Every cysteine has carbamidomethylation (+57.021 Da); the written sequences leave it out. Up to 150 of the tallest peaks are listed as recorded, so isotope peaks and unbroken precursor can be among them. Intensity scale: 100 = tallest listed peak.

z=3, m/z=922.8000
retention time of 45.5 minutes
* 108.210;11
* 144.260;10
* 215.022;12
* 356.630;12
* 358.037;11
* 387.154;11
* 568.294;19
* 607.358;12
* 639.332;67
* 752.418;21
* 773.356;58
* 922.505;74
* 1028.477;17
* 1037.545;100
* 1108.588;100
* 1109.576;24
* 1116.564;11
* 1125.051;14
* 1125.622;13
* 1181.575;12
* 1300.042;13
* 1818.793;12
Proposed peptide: DTSTIGQERVDSANALAN(deam)GLIAGGHAAR
Estimated probability: 0.85
Other contenders: other (0.15)
Chemical formula: C113H188N38O43 | Calculated mass: 2765.3692 Da | Mass error: +3.2 ppm | Explained intensity: 63% | Bonds covered: 7 of 27 | From protein: Spectrin beta chain, non-erythrocytic 2 (SPTBN2, O15020) | Order not fixed by the main ion series: D1-I5, G6-A15, N18-L20, G23-R28
Peak assignments: 568.294: y6, 639.332: y7 +A, 752.418: y8 +I, 1037.545: y11 +N(deam)GL, 1108.588: y12 +A, 1125.051: y23(2+), 773.356: b15(2+), 1116.564: y23-NH3(2+), 387.154: b4-H2O

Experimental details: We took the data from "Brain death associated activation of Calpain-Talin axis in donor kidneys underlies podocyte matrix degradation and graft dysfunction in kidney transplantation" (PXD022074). The sample originates from Homo sapiens. Conditions of this sample: run type: fraction series; material: kidney cortex biopsy, pooled; fraction: gel slice 04. The protease here was trypsin. The instrument used was Q Exactive HF.